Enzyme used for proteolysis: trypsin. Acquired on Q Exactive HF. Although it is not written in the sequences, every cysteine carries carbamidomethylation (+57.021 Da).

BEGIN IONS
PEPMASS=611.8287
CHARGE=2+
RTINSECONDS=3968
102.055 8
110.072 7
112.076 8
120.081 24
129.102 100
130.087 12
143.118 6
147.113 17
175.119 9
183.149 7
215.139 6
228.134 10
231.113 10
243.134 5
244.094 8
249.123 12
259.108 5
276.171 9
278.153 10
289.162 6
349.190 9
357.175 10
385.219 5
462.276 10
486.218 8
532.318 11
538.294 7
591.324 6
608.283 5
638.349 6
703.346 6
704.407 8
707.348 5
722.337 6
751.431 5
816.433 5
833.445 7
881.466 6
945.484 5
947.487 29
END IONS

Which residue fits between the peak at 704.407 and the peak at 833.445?
That is a gap of 129.038, so it matches glutamate (E) (residue mass 129.043).

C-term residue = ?
Lysine, K.

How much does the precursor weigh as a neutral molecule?
Neutral mass: 1221.643 Da; formula: (m/z − 1.00728) × 2.

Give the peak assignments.
y1 +K: 147.113
y2 +M: 278.153
y3 +A: 349.190
y4 +L: 462.276
y6 +LE: 704.407
y7 +E: 833.445
y8 +N: 947.487
y9++ +K: 538.294
b2 +FK: 276.171
y1-H2O: 129.102
y1-NH3: 130.087
internal NEL: 357.175
internal NELE: 486.218
imm(E): 102.055
imm(F): 120.081

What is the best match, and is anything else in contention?
FKNELELAMK (confident)

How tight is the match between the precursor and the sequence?
Computed m/z 611.8286, giving +0.1 ppm error.

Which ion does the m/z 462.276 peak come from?
Identity of m/z 462.276: y4 - the last 4 residues (LAMK), charge 1+.

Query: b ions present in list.
b2.

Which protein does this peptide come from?
Erythromycin biosynthesis sensory transduction protein EryC1 (eryC, A0ABN0BAU2), residues 15 to 24 (other genes whose proteins hold it: 1).